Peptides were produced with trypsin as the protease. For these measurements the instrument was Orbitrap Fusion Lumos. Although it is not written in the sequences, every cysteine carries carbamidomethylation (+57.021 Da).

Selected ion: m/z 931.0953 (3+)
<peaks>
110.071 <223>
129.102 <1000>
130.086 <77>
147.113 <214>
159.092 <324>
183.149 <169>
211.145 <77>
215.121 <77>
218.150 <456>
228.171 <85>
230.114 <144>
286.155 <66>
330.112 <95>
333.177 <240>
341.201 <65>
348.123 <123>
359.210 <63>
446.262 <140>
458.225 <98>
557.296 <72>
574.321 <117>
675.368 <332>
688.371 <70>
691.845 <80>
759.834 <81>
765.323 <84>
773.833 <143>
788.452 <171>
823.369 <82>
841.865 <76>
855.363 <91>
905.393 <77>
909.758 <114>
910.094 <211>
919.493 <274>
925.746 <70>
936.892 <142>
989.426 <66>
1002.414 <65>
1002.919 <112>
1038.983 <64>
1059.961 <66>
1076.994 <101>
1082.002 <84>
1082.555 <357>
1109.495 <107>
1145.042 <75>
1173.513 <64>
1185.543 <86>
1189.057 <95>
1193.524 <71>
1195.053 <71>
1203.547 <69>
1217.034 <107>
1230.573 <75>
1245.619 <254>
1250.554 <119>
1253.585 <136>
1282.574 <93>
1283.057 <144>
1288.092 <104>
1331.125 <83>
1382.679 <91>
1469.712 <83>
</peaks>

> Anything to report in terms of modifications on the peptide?
Yes, the peptide has oxidation on M9.

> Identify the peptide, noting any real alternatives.
1) KVMSELQDM[+15.9949]DESHYYMITQLDAK, probability 0.99

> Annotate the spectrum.
* 147.113 = y1
* 218.150 = y2
* 333.177 = y3
* 446.262 = y4
* 574.321 = y5
* 675.368 = y6
* 788.452 = y7
* 919.493 = y8
* 1082.555 = y9
* 1245.619 = y10
* 1382.679 = y11
* 691.845 = y11++
* 1469.712 = y12
* 1217.034 = y20++
* 228.171 = b2
* 359.210 = b3
* 688.371 = b6
* 1193.524 = b10
* 773.833 = b13++
* 855.363 = b14++
* 936.892 = b15++
* 1002.414 = b16++
* 1173.513 = b19++
* 129.102 = y1-H2O
* 130.086 = y1-NH3
* 215.121 = y4-NH3++
* 557.296 = y5-NH3
* 211.145 = b2-NH3
* 341.201 = b3-H2O
* 765.323 = b13-NH3++
* 909.758 = p-CH4SO+++
* 230.114 = internal TQ
* 330.112 = internal MSE-H2O
* 348.123 = internal MSE
* 458.225 = internal SELQ
* 110.071 = Imm-H
* 910.094 = p-CH4SO+++ iso1
* 1002.919 = b16++ iso1

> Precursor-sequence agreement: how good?
Referenced to the computed m/z of 931.0923, the error is +3.2 ppm.

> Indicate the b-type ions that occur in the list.
b2, b3, b6, b10, b13, b14, b15, b16 and b19.

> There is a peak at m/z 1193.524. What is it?
That's b10 at m/z 1193.524, in other words the first 10 residues (KVMSELQDMD), charge 1+.